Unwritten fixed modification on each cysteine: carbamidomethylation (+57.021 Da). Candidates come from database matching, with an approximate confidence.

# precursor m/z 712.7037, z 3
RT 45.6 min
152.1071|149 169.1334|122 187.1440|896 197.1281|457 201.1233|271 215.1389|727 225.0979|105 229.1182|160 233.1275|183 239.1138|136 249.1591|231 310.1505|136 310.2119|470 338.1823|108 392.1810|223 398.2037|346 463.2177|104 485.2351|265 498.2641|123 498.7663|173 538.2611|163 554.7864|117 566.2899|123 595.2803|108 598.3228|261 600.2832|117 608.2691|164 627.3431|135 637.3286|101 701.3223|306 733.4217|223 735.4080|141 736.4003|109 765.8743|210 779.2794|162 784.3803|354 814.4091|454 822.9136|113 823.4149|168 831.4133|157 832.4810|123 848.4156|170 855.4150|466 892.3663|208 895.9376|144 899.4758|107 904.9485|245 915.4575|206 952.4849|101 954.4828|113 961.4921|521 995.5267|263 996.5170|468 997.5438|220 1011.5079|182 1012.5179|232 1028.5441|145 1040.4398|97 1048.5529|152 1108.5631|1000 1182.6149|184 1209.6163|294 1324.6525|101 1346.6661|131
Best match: LTLYDIAHTPGVAADLSHIE, probability 0.99
PTMs: none; Molecular formula: C96H150N24O31; Cleavages seen: 13 of 19; Protein match: Malate dehydrogenase, mitochondrial (MDH2, P40926); Location: 53-72; Taxon: Homo sapiens
Identified fragments: y(11) (1108.5631) | a(2) (187.1440) | b(2) (215.1389) | y(18)++ (961.4921) | b(3)-H2O (310.2119) | y(8) (855.4150) | b(2)-H2O (197.1281) | y(16)-H2O++ (814.4091) | y(7) (784.3803) | y(3) (398.2037) | y(12) (1209.6163) | int LS (201.1233) | y(4) (485.2351) | y(5) (598.3228) | y(17)++ (904.9485) | int LYD (392.1810) | b(11) (1182.6149) | y(10) (1011.5079) | y(16)++ (823.4149) | int DI (229.1182) | b(9) (1028.5441) | y(17)-H2O++ (895.9376) | int HT (239.1138) | int AHT (310.1505) | y(13) (1346.6661) | y(11)++ (554.7864) | y(9) (954.4828) | int LSH (338.1823) | int SH (225.0979) | int YDIA (463.2177) | y(18)-H2O++ (952.4849)

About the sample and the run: This one is from Homo sapiens. Deep proteome profiling of two hepatocellular carcinoma cell lines, Hep3B and MHCC97H, for the Chinese Human Proteome Project covering chromosomes 1, 8 and 20. Each cell line lysate was digested and separated into 24 fractions, and each was analysed in two technical replicates. Conditions of this sample: run type: fraction series; strain: Hep3B; material: cells; health: hepatocellular carcinoma; method: Q Exactive, data-dependent LC-MS/MS; fraction: fraction 10. Peptide fragmentation: HCD.